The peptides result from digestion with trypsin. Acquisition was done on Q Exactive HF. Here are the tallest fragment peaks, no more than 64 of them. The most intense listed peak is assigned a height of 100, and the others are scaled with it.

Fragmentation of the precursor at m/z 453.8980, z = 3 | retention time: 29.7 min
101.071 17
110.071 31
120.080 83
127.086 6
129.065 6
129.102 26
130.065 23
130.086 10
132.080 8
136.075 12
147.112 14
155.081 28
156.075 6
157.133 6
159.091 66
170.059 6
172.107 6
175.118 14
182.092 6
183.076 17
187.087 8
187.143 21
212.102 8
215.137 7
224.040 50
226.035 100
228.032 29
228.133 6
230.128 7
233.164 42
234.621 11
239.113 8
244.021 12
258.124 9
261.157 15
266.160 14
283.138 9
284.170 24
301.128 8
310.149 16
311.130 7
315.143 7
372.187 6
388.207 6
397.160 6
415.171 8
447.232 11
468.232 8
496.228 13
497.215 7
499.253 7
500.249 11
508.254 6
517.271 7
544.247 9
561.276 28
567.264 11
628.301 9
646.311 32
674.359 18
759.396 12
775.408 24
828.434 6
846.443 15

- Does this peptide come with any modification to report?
  No, none to report.

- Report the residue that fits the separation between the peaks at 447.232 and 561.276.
  A difference of 114.044 is observed; it matches asparagine (N), residue mass 114.043.

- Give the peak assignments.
  y1 (147.112), y2 (284.170), y3 (447.232), y4 (561.276), y5 (674.359), y6 (775.408), y6^2+ (388.207), y7 (846.443), y1-18 (129.102), y1-17 (130.086), y2-18 (266.160), y4-17 (544.247), y7-18 (828.434), y8-17^2+ (508.254), b2-18 (182.092), b2-17 (183.076), b3-18 (239.113), b4-18 (310.149), b4-17 (311.130), b5-18 (496.228), b5-17 (497.215), b6-18 (567.264), a1 (101.071), a2 (172.107), int GAW (315.143), int NYH (415.171), imm. H (110.071), imm. Y (136.075), imm. W (159.091)

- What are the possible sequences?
  QAGAWATINYHK
Confidence: 99%

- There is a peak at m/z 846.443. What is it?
  That peak, m/z 846.443, is y7: the last 7 residues (ATINYHK), charge 1+.